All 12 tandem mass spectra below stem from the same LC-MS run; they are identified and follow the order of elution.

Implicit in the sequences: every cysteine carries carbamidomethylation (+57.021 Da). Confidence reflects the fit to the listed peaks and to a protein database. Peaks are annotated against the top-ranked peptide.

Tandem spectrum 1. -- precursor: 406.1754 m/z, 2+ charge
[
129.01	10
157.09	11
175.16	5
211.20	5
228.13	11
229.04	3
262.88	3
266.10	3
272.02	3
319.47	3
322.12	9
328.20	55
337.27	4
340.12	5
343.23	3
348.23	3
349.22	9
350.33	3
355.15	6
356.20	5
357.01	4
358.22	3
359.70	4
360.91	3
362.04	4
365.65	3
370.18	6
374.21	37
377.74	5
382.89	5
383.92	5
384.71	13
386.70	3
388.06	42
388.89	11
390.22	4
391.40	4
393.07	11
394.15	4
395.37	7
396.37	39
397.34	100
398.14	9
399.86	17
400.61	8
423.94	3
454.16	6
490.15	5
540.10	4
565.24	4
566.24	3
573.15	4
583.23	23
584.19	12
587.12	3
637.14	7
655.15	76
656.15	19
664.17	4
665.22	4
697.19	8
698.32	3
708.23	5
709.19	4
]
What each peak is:
175.16,y_1 +R
322.12,y_2 +M(ox)
393.07,y_3 +A
540.10,y_4 +M(ox)
655.15,y_5 +D
328.20,y_5²⁺
157.09,b_2 +GV
272.02,b_3 +D
490.15,b_5 +M(ox)A
129.01,a_2
397.34,precursor-H2O²⁺
394.15,y_3 13C
656.15,y_5 13C
Plausible peptides:
  GVDM(ox)AM(ox)R (0.99)

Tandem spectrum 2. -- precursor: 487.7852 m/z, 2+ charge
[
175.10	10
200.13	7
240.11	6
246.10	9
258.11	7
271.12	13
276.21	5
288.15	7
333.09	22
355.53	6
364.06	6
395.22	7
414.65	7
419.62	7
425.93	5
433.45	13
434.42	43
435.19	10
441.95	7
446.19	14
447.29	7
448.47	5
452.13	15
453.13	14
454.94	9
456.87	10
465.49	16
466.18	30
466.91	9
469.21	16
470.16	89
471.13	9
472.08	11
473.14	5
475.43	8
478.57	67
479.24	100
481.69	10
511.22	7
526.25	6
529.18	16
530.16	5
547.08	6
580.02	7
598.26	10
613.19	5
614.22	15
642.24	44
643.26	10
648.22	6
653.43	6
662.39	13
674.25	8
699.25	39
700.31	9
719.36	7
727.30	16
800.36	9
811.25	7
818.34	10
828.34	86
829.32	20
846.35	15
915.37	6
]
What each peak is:
333.09,y_3 +GEK
446.19,y_4 +I
648.22,y_6 +TT
719.36,y_7 +A
818.34,y_8 +V
529.18,b_5
642.24,b_6 +I
699.25,b_7 +G
828.34,b_8 +E
258.11,y_2-H2O
511.22,b_5-H2O
811.25,b_8-NH3
800.36,y_8-H2O or a_8
478.57,precursor-H2O²⁺
643.26,b_6 13C
700.31,b_7 13C
829.32,b_8 13C
Plausible peptides:
  RVATTIGEK (0.99)

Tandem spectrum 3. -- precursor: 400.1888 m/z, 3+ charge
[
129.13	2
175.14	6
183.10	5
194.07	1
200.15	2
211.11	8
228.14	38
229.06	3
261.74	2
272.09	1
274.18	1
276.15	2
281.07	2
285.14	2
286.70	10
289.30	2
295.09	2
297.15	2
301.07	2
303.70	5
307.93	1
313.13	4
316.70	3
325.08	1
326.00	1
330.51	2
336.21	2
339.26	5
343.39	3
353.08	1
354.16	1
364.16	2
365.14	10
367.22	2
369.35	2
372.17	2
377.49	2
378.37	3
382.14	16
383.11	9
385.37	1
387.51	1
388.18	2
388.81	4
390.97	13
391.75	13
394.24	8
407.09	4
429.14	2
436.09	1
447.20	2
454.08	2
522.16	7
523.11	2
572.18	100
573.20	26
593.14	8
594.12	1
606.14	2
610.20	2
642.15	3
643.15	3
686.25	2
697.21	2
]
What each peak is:
175.14,y_1 +R
276.15,y_2 +T
407.09,y_3 +M
522.16,y_4 +D
593.14,y_5 +A
200.15,b_2 +AK
606.14,b_5 +DYQ
303.70,b_5²⁺
339.26,b_6²⁺ +A
183.10,b_2-NH3
523.11,y_4 13C
594.12,y_5 13C
Plausible peptides:
  AKDYQADMTR (0.99)

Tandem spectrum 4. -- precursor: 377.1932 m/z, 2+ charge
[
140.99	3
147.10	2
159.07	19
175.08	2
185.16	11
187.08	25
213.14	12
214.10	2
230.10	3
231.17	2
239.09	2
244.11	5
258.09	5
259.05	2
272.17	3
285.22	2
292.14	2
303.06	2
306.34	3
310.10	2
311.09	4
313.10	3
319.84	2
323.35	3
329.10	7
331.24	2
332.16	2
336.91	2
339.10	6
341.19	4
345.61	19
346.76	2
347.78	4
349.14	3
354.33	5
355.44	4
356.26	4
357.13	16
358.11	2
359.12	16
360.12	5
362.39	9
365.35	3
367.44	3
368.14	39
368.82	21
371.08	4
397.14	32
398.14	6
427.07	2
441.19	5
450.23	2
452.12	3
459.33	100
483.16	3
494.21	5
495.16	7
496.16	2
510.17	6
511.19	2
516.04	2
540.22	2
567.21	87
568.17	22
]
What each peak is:
310.10,y_2 +YK
397.14,y_3 +S
510.17,y_4 +I
567.21,y_5 +G
187.08,b_2 +DA
244.11,b_3 +G
357.13,b_4 +I
339.10,b_4-H2O
159.07,a_2
368.14,precursor-H2O²⁺
358.11,b_4 13C
398.14,y_3 13C
511.19,y_4 13C
568.17,y_5 13C
Plausible peptides:
  DAGISYK (0.99)

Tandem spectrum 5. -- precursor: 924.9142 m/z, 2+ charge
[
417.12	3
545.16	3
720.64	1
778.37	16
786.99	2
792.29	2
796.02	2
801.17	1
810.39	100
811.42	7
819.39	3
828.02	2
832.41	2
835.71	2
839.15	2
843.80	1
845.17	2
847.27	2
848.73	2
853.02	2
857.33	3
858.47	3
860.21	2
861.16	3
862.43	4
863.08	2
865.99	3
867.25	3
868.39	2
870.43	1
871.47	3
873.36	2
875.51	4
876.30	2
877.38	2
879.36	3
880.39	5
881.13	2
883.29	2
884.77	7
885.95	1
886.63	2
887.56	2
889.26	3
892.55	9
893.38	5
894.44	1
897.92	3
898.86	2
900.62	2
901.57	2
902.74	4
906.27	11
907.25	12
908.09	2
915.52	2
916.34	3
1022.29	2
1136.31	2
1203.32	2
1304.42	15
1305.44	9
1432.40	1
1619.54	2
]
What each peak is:
417.12,y_4
875.51,y_8
1304.42,y_12
810.39,y_15²⁺ +PAM(ox)
545.16,b_5
857.33,y_8-H2O
858.47,y_8-NH3
1305.44,y_12 13C
Plausible peptides:
  TQPAM(ox)PANM(ox)ELTDGGQR (0.90)

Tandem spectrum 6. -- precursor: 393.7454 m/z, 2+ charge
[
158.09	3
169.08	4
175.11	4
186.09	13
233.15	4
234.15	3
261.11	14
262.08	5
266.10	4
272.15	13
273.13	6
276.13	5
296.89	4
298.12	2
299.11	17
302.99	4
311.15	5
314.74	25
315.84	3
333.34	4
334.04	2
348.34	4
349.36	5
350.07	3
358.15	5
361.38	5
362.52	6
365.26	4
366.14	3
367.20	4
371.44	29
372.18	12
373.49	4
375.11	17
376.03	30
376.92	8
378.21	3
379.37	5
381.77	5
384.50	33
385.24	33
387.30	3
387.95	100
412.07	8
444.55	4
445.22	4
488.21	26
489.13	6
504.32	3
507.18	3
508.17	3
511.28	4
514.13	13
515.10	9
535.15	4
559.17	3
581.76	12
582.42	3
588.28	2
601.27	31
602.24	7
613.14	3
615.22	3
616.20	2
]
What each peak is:
175.11,y_1 +R
276.13,y_2 +T
375.11,y_3 +V
488.21,y_4 +L
601.27,y_5 +L
186.09,b_2 +GQ
299.11,b_3 +L
412.07,b_4 +L
511.28,b_5 +V
358.15,y_3-NH3
384.50,precursor-H2O²⁺
489.13,y_4 13C
602.24,y_5 13C
Plausible peptides:
  GQLLVTR (0.99)

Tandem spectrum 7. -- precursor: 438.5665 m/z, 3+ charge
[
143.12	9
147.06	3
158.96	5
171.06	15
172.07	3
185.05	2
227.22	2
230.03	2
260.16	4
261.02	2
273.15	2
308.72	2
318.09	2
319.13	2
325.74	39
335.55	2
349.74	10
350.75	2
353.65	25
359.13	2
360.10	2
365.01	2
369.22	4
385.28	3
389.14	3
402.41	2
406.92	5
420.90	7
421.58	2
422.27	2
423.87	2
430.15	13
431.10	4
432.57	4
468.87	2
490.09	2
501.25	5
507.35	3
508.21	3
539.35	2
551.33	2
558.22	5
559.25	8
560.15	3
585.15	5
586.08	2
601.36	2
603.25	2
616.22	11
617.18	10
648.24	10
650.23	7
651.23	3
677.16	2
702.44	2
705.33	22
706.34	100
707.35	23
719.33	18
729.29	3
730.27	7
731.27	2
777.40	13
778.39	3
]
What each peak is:
147.06,y_1 +K
501.25,y_5
616.22,y_6 +D
729.29,y_7 +I
585.15,b_6
349.74,b_7²⁺ +I
507.35,b_10²⁺ +DLS
430.15,y_8-NH3²⁺ or y_8-H2O²⁺
586.08,b_6 13C
Plausible peptides:
  GHTAAFIDLSGPK (0.90)

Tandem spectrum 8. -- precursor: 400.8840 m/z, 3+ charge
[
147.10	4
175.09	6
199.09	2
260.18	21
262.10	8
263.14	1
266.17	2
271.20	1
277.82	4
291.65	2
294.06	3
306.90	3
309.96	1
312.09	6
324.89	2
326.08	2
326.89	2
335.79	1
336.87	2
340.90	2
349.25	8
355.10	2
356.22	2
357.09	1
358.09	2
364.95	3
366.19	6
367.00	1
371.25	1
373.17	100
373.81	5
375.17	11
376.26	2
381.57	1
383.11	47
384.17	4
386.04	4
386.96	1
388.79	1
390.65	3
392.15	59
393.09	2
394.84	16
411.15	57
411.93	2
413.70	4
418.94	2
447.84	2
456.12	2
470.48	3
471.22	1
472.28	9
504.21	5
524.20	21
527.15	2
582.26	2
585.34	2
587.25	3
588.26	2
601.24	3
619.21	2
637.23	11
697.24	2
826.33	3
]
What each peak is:
175.09,y_1 +R
262.10,y_2 +S
375.17,y_3 +L
504.21,y_4 +E
619.21,y_5 +D
527.15,y_9²⁺
697.24,b_6
349.25,b_6²⁺
826.33,b_7 +E
413.70,b_7²⁺
394.84,precursor-H2O³⁺
376.26,y_3 13C
Plausible peptides:
  FIHALDELSR (0.90)

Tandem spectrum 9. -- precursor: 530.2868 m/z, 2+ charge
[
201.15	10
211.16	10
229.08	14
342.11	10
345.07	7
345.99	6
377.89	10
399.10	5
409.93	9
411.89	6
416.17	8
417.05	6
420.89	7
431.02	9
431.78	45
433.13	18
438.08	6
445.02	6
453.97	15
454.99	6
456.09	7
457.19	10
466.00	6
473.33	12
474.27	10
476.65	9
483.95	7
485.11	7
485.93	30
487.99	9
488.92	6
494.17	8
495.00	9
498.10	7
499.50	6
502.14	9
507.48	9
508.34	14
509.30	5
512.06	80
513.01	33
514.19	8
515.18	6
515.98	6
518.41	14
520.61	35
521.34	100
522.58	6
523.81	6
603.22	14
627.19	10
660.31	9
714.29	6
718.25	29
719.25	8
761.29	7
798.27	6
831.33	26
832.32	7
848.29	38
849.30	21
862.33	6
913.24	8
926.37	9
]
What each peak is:
433.13,y_4
603.22,y_6 +GL
718.25,y_7 +D
831.33,y_8 +L
229.08,b_2 +DL
342.11,b_3 +L
457.19,b_4 +D
627.19,b_6 +GL
714.29,b_7 +S
913.24,b_9 +QA
201.15,a_2 or y_2-NH3
416.17,y_8²⁺ or y_4-NH3
521.34,precursor-H2O²⁺
719.25,y_7 13C
832.32,y_8 13C
Plausible peptides:
  DLLDGLSQAK (0.99)

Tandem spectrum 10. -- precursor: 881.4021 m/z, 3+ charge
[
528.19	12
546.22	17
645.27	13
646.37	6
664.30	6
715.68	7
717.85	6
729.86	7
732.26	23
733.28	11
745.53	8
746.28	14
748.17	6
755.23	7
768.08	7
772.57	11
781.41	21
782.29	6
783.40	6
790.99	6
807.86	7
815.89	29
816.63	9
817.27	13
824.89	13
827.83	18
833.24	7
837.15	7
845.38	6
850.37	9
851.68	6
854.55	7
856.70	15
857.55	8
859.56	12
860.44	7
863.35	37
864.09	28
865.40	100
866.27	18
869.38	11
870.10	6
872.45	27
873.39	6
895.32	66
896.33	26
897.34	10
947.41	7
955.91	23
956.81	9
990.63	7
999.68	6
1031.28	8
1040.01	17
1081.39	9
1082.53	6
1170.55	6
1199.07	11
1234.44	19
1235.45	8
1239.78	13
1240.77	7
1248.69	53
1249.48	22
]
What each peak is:
546.22,y_5
645.27,y_6 +V
732.26,y_7 +S
895.32,y_8 +Y
1081.39,y_10 +SV
664.30,b_12²⁺
781.41,b_14²⁺ +YA
824.89,b_15²⁺ +S
955.91,b_17²⁺ +VY
1170.55,b_21²⁺
1199.07,b_22²⁺ +G
1248.69,b_23²⁺ +V
528.19,y_5-H2O
815.89,b_15-H2O²⁺
865.40,b_16-H2O²⁺
1040.01,b_19-H2O²⁺
746.28,b_7-NH3 or b_13²⁺
646.37,y_6 13C
733.28,y_7 13C
896.33,y_8 13C
1082.53,y_10 13C
Plausible peptides:
  QFNTGSQTADNYYASVYSVDQGVK (0.90)

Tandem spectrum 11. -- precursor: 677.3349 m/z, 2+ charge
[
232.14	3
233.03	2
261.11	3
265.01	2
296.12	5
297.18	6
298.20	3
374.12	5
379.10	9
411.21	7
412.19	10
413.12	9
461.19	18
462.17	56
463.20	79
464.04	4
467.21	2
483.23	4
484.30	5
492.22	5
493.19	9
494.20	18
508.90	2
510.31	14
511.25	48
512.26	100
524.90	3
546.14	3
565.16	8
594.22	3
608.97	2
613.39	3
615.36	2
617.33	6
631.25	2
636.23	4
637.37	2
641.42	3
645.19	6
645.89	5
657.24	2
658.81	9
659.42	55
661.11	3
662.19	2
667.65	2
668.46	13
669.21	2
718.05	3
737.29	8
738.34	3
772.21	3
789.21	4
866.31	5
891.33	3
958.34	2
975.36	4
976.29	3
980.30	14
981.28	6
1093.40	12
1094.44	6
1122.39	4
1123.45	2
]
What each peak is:
232.14,y_2 +GR
379.10,y_3 +F
565.16,y_4 +W
636.23,y_5 +A
737.29,y_6 +T
866.31,y_7 +E
980.30,y_8 +N
1093.40,y_9 +L
261.11,b_2 +M(ox)I
374.12,b_3 +L
617.33,b_5 +NE
789.21,b_7 +TA
975.36,b_8 +W
1122.39,b_9 +F
772.21,b_7-NH3
958.34,b_8-NH3
668.46,precursor-H2O²⁺
738.34,y_6 13C
981.28,y_8 13C
1123.45,b_9 13C
Plausible peptides:
  M(ox)ILNETAWFGR (0.90)

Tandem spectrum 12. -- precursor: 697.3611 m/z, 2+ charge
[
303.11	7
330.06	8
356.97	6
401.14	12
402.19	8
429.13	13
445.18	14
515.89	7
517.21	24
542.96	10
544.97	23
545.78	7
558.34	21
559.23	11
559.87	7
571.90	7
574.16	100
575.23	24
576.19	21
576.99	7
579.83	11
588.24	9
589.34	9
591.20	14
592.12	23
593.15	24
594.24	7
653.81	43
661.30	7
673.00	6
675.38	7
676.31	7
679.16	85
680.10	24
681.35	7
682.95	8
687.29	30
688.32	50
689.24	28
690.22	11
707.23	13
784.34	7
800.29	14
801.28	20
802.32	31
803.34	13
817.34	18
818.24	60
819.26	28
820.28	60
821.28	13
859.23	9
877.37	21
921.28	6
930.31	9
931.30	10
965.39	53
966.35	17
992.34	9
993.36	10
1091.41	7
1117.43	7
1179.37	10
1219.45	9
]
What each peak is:
303.11,y_2 +QR
402.19,y_3 +V
517.21,y_4 +D
574.16,y_5 +G
687.29,y_6 +I
818.24,y_7 +M
965.39,y_8 +F
1179.37,y_10 +DV
330.06,b_3 +LTD
429.13,b_4 +V
576.19,b_5 +F
707.23,b_6 +M
820.28,b_7 +I
877.37,b_8 +G
992.34,b_9 +D
1091.41,b_10 +V
1219.45,b_11 +Q
800.29,y_7-H2O
801.28,y_7-NH3
802.32,b_7-H2O
401.14,a_4
688.32,precursor-H2O²⁺
575.23,y_5 13C
803.34,b_7-H2O 13C
819.26,y_7 13C
821.28,b_7 13C
966.35,y_8 13C
Plausible peptides:
  LTDVFMIGDVQR (0.99)

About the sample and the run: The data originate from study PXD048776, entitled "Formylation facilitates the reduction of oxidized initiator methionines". Origin (species): Escherichia coli. Sample conditions: method: C18 nanoLC, Orbitrap Fusion Lumos, positive mode, DDA CID. For digestion, trypsin was used. For these spectra the fragmentation method was CID. Fragment tolerance: 0.5 m/z.